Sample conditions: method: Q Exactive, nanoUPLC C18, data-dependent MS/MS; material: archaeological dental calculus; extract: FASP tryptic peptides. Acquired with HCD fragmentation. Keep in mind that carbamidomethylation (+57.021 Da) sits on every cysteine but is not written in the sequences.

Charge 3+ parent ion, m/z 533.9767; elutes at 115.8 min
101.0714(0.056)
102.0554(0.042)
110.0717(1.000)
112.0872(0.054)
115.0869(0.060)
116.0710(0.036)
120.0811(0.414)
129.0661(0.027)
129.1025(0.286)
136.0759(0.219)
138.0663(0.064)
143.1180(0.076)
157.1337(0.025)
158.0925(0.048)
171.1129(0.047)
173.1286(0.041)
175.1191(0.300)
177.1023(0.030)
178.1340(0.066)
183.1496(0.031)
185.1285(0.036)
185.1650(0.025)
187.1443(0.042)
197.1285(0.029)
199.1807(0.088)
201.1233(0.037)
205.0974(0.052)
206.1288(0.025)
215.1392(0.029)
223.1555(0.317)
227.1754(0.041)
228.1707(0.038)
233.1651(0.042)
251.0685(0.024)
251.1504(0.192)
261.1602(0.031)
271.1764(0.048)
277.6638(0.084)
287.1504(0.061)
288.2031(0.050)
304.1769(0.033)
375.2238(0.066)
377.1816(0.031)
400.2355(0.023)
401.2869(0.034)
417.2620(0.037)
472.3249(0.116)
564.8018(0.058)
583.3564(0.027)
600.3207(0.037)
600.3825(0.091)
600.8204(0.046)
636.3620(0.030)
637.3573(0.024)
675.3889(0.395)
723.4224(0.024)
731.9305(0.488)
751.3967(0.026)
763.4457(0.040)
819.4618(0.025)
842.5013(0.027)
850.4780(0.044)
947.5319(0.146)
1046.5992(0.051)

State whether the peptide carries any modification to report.
No, none to report.

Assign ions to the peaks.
{"y1": 175.1191, "y2": 288.2031, "y3": 401.2869, "y4": 472.3249, "y5": 600.3825, "y6": 763.4457, "y7": 850.4780, "y8": 947.5319, "y9": 1046.5992, "y11++": 675.3889, "y12++": 731.9305, "b2": 251.1504, "b4++": 277.6638, "b9++": 564.8018, "b10++": 600.3207, "y1-NH3": 158.0925, "y2-NH3": 271.1764, "y5-NH3": 583.3564, "y12-NH3++": 723.4224, "b5-NH3": 636.3620, "b7-H2O": 819.4618, "a2": 223.1555, "AL-CO internal": 157.1337, "AL internal": 185.1285, "VP internal": 197.1285, "LL-CO internal": 199.1807, "LL internal": 227.1754, "LF-CO internal": 233.1651, "LF internal": 261.1602, "FR internal": 304.1769, "LFR internal": 417.2620, "Q immonium": 101.0714, "H immonium": 110.0717, "R-NH3 immonium": 112.0872, "F immonium": 120.0811, "Y immonium": 136.0759, "b10++ M+1": 600.8204}

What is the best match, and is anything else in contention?
HLFRVPSYQALLR, 99%

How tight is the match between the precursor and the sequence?
Theoretical m/z 533.9755; mass error +2.3 ppm.